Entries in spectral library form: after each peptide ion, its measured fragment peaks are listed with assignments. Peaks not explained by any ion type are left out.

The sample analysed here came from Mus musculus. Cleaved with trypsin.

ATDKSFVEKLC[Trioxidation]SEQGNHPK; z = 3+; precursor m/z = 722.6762
- 110.0713 (128) [H immonium]
- 129.1023 (999) [y1-H2O]
- 145.0971 (171) [a2]
- 147.1126 (123) [y1]
- 155.0813 (248) [b2-H2O]
- 173.0923 (133) [b2]
- 244.1640 (658) [y2]
- 381.2247 (142) [y3]
- 551.3014 (238) [b10-H2O^2]
- 552.2898 (447) [y5]
- 560.3059 (269) [b10^2]
- 663.3235 (251) [y6-NH3]
- 680.3465 (257) [y6]
- 717.0034 (156) [prec-NH3^3]
- 749.3790 (342) [b7]
- 809.3869 (280) [y7]
- 850.4245 (299) [a8]
- 875.9063 (153) [y15^2]
- 878.4243 (221) [b8]
- 896.4228 (373) [y8]
- 1047.4128 (232) [y9]
Conf.: 90%